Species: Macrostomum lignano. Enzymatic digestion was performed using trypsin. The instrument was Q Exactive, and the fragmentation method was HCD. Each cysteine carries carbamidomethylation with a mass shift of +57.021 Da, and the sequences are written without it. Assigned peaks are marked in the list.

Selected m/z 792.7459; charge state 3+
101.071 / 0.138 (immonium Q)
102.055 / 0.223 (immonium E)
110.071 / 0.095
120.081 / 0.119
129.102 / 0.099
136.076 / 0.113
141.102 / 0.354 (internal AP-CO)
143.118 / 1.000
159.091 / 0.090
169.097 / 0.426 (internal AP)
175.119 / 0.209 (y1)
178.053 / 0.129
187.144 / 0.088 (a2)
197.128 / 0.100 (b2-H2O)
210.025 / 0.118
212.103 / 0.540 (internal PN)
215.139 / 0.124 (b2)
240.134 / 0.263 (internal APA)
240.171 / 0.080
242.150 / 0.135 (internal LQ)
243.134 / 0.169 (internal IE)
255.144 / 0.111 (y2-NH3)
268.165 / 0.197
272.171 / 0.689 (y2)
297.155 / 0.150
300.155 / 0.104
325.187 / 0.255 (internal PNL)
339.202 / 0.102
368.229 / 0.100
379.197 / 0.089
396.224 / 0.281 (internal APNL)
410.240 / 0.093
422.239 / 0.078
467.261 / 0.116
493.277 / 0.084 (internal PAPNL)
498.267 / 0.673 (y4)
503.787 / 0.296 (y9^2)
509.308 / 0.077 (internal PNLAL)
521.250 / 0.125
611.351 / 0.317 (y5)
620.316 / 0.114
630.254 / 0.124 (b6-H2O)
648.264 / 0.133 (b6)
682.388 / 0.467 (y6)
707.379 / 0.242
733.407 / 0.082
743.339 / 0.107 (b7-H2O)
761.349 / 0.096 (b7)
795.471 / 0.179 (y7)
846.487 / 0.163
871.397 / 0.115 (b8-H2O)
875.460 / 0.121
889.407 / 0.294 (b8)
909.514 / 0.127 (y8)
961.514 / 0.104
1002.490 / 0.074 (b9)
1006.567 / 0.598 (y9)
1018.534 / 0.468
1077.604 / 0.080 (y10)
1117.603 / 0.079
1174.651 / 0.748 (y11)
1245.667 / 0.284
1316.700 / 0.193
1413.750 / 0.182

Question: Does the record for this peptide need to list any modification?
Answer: Negative.

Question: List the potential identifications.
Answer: LTDCGTLQIEAPAPNLALPEPR (near certain, 99%)

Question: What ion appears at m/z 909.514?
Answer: The m/z 909.514 peak is y8, meaning the last 8 residues (NLALPEPR), charge 1+.

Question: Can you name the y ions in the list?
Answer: y1, y2, y4, y5, y6, y7, y8, y9, y10 and y11.

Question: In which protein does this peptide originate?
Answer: SHSP domain-containing protein (BOX15_Mlig011207g2, A0A267EKQ7), residues 241 to 262.